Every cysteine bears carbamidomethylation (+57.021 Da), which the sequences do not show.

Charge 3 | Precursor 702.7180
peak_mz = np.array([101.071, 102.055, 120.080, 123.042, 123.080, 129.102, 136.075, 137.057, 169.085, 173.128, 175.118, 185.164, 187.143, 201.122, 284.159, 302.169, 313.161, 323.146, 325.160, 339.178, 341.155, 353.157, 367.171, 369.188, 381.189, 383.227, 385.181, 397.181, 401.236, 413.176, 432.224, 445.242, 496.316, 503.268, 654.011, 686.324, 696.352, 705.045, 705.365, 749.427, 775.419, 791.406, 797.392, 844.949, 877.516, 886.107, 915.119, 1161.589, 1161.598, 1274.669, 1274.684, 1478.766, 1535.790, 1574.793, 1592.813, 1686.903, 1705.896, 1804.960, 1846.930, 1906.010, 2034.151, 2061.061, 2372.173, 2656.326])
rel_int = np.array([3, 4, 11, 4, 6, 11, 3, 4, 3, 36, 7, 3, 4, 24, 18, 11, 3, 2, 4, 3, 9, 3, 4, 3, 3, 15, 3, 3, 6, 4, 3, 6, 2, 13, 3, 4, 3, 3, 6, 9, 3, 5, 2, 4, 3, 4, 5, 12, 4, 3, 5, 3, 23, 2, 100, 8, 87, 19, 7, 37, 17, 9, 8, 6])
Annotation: imm E = 102.055; imm F = 120.080; y1-H2O+ = 129.102; a2+ = 173.128; b2+ = 201.122; b3-H2O+ = 284.159; b3+ = 302.169; b4-H2O+ = 383.227; b4+ = 401.236; y7+ = 775.419; y11+ = 1161.598; y12+ = 1274.684; y14+ = 1478.766; y15+ = 1535.790; y16-H2O+ = 1574.793; y16+ = 1592.813; y17+ = 1705.896; y18+ = 1804.960; y19+ = 1906.010
Likeliest peptide: SITVIGGGFLGSELACALGRK
Confidence: fairly confident
Other contenders: none in contention
Chemical formula: C92H156N26O28S; Mass error: +0.9 ppm; Share of listed intensity explained: 65%; Organism: Mus musculus; Neutral mass: 2105.132 Da

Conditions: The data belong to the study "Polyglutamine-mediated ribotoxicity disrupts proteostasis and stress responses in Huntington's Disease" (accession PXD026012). Organisms in this study: Homo sapiens and Mus musculus. Polysome or detergent-resistant aggregate proteins precipitated with methanol-chloroform, reduced, alkylated and trypsin digested in urea. Peptides were separated by nanoLC on a C18 EASY-Spray column and analysed by data-dependent MS/MS on a Q Exactive Plus or Orbitrap Elite. Enzymatic digestion was performed using trypsin. Fragment peaks have been charge-reduced to 1+ wherever their charge could be determined.